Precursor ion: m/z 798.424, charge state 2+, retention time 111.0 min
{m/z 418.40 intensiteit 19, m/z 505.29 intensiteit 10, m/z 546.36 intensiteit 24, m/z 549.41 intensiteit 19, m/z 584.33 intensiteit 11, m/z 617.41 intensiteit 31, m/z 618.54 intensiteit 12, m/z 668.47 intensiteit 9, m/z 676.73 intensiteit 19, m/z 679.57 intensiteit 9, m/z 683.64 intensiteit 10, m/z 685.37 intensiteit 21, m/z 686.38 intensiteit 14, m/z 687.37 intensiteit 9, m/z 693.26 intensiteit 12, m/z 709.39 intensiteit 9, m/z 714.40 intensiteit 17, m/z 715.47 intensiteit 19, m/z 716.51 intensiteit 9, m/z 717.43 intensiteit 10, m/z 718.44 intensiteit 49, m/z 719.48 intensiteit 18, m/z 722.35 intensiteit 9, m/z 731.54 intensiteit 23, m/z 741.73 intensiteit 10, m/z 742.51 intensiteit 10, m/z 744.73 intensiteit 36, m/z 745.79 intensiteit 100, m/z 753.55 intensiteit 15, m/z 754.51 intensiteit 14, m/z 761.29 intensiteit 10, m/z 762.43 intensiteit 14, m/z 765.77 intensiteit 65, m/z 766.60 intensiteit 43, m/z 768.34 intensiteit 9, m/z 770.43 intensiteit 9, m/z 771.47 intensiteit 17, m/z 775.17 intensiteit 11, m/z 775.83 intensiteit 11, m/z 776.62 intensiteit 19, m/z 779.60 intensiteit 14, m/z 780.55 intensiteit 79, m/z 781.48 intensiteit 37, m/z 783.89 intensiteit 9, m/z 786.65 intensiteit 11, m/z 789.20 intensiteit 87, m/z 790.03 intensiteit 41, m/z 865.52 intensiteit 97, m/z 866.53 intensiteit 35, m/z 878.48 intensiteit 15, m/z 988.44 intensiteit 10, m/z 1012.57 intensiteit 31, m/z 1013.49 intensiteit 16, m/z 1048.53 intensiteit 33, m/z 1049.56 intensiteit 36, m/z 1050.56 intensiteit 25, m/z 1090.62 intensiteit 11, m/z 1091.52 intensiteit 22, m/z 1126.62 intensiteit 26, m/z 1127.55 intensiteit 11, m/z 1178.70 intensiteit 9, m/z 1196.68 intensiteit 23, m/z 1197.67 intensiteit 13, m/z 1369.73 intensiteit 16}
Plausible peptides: {"LLDQNFFTAQGTIK": "99%"}
Mods: none
Calculated monoisotopic mass: 1594.8355 Da
Share of listed intensity explained: 38%
Bond coverage: 8 of 13
Assigned peaks: 418.40 -> y4; 546.36 -> y5; 584.33 -> b5; 617.41 -> y6; 618.54 -> y6 isotope; 685.37 -> y12(2+); 714.40 -> b6-17; 718.44 -> y7; 719.48 -> y7 isotope; 731.54 -> b6; 789.20 -> precursor-18(2+); 865.52 -> y8; 866.53 -> y8 isotope; 878.48 -> b7; 1012.57 -> y9; 1013.49 -> y9 isotope; 1126.62 -> y10; 1127.55 -> y10 isotope; 1178.70 -> b10; 1369.73 -> y12

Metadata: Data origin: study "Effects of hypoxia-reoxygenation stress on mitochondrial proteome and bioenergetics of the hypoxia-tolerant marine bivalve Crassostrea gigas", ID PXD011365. Species of origin: Magallana gigas. Recorded for this sample: material: gill mitochondria; extract: phosphoprotein-enriched mitochondrial proteins. The protease here was trypsin. The technique used to fragment the peptides was CID. Expect fragment mass errors of up to 0.5 m/z.